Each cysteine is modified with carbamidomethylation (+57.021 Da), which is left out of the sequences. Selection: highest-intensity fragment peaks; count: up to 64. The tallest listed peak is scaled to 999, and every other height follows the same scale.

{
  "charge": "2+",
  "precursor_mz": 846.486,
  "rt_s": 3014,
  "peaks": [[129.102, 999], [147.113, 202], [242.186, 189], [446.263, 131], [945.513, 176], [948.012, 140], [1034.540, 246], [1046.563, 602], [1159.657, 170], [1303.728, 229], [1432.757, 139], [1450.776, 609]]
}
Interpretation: KLFGSITSAEIVDAIK (confidence 99%)
Monoisotopic mass: 1690.9505 Da | Intensity explained: 96% | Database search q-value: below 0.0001 | Protein match: Large ribosomal subunit protein bL9 (rplI, A0A9R0P9W5) | Organism: Amycolatopsis mediterranei | Order taken from the database: K1-L2, G4-S5, S8-E10, I11-V12, D13-A14
Explained peaks:
147.11: y1
446.26: y4
945.51: y9
1046.56: y10
1159.66: y11
1303.73: y13
1450.78: y14
242.19: b2
1034.54: b10
1432.76: b14
129.10: y1-H2O

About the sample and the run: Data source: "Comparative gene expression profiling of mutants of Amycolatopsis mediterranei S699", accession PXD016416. Sample origin: Amycolatopsis mediterranei S699. Recorded for this sample: material: cells. Cleavage enzyme: trypsin. The instrument in this experiment was Q Exactive.